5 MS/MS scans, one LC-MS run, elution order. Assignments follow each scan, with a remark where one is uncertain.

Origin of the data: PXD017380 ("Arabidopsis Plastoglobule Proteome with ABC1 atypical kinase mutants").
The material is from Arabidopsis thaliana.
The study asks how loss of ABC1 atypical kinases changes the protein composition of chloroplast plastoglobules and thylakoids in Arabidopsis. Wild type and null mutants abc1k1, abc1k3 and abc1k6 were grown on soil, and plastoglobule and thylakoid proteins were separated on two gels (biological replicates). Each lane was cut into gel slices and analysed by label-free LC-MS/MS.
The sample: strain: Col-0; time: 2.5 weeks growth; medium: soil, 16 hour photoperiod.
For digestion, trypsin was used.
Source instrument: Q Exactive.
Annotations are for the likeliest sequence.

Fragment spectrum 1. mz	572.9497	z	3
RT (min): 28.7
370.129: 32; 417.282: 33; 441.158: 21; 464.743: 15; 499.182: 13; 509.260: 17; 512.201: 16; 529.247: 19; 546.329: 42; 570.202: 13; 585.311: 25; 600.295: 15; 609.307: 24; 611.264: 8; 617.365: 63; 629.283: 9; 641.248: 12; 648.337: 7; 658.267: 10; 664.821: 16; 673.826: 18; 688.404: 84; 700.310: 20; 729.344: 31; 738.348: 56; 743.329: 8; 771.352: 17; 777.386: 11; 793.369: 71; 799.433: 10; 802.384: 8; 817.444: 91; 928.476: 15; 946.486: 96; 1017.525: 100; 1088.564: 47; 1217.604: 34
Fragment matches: no ion series assigned
ID: not identified

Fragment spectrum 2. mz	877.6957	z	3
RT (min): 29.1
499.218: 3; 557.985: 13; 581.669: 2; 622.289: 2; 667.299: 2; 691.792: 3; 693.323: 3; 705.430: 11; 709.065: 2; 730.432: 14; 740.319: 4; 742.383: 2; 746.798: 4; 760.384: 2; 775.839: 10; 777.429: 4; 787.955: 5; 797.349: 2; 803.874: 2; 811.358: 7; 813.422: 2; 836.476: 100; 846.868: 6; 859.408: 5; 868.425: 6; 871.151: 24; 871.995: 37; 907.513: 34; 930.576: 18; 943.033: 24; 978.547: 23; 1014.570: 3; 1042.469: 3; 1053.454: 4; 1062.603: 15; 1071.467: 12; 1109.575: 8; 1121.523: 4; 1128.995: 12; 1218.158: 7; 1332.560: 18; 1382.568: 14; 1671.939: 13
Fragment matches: no ion series assigned
ID: no reliable match

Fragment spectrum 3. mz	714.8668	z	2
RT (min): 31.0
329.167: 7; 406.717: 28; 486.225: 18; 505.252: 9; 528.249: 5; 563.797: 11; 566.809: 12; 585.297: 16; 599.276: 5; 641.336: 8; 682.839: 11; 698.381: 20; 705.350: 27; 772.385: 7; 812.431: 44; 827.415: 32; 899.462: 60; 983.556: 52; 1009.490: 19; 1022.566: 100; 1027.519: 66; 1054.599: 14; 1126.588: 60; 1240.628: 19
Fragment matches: no ion series assigned
ID: unknown

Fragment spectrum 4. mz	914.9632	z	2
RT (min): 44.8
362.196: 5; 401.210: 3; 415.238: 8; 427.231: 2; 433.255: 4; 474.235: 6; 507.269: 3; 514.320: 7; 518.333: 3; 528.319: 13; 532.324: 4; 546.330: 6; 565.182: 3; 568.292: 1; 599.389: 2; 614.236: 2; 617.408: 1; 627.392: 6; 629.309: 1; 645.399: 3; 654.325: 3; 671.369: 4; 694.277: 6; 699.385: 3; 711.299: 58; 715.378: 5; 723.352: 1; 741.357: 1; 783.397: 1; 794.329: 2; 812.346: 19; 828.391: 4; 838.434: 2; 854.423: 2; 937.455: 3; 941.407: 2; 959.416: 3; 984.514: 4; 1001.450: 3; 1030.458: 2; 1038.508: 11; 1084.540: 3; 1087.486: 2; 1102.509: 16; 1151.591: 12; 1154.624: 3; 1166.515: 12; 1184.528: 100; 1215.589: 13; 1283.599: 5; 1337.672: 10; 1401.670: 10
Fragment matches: no ion series assigned
ID: no confident match

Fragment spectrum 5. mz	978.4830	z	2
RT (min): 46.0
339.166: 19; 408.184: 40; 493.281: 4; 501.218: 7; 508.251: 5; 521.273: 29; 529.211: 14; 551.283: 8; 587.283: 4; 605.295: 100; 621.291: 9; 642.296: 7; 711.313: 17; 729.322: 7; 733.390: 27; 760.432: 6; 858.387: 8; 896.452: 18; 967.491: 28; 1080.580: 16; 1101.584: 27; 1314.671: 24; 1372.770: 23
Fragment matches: no ion series assigned
ID: unassigned